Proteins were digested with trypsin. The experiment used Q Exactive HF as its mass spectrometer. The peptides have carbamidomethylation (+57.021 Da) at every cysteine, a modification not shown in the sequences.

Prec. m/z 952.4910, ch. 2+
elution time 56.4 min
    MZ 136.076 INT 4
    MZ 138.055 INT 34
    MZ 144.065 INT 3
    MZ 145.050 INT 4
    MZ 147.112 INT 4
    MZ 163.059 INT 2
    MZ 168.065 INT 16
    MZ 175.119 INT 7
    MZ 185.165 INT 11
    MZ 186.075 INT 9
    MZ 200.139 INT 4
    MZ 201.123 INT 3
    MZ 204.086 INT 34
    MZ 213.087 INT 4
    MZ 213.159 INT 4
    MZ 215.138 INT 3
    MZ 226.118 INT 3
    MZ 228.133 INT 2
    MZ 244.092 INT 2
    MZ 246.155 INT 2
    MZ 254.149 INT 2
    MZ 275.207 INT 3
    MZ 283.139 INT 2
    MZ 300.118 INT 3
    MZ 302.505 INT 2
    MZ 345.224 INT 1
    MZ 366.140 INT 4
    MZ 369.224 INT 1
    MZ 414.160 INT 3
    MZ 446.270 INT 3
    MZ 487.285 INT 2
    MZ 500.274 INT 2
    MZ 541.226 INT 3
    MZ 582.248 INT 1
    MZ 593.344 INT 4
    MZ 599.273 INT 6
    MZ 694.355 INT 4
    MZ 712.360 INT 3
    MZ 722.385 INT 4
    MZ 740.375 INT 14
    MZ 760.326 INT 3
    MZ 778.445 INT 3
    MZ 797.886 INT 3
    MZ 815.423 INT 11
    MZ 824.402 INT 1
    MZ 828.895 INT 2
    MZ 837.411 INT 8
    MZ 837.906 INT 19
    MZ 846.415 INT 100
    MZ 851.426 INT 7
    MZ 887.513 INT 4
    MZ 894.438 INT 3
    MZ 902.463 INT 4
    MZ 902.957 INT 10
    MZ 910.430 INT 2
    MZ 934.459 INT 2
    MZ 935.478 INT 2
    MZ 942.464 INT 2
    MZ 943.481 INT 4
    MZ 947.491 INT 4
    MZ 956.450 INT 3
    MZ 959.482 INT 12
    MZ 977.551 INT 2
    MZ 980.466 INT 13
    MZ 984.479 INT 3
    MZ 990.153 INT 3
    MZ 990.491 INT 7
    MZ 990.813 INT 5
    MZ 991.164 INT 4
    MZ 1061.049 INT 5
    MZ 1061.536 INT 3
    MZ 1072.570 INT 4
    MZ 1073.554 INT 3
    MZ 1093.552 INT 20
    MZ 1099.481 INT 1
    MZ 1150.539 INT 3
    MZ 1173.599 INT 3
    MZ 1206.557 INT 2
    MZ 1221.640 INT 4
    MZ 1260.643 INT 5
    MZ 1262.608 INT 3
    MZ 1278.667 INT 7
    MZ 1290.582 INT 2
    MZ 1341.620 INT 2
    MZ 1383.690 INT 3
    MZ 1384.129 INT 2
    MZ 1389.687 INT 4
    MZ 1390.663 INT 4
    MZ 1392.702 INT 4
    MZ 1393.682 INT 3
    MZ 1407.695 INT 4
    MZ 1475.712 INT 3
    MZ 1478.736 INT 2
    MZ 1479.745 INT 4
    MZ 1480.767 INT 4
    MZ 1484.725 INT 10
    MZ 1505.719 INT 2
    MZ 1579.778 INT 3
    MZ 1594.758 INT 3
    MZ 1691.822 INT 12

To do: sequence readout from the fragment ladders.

With m/z 952.4910 and charge 2+, the precursor has a neutral mass of 1902.967 Da.

y ladder, read from the C-terminal end, beginning with water plus a proton (19.018):
y1 175.119: +156.101 = R
y2 246.155: +71.036 = A
y3 345.224: +99.069 = V
y4 446.270: +101.046 = T
y5 593.344: +147.074 = F
y6 722.385: +129.041 = E
y7 851.426: +129.041 = E
y8 980.466: +129.040 = E
y9 1093.552: +113.086 = L/I
y10 1221.640: +128.088 = K
y11 1278.667: +57.027 = G
y12 1392.702: +114.035 = N
y13 1479.745: +87.043 = S
y14 1594.758: +115.013 = D
y15 1691.822: +97.064 = P
Final y -> MH+: 212.15 = a gap, perhaps L/I + V

Together the steps give [212.15]PDSNGKLEEEFTVAR, with each open stretch written as its mass. Leu and Ile weigh the same, so both are written L.

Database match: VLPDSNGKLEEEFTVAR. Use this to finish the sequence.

Gap 212.15 -> VL (212.152)
Calculated mass 1902.969 Da; observed 1902.967 Da.

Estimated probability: 99%
Peak identities: 175.119 -> y(1), 185.165 -> a(2), 201.123 -> int(TV), 213.087 -> int(PD), 213.159 -> b(2), 246.155 -> y(2), 300.118 -> int(PDS), 345.224 -> y(3), 414.160 -> int(PDSN), 446.270 -> y(4), 500.274 -> int(KLEE), 593.344 -> y(5), 599.273 -> int(PDSNGK), 722.385 -> y(6), 740.375 -> y(13)^2+, 797.886 -> y(14)^2+, 837.411 -> y(15)-18^2+, 837.906 -> y(15)-17^2+, 846.415 -> y(15)^2+, 851.426 -> y(7), 894.438 -> y(16)-17^2+, 902.957 -> y(16)^2+, 943.481 -> p-18^2+, 980.466 -> y(8), 1093.552 -> y(9), 1221.640 -> y(10), 1260.643 -> y(11)-18, 1278.667 -> y(11), 1392.702 -> y(12), 1479.745 -> y(13), 1594.758 -> y(14), 1691.822 -> y(15)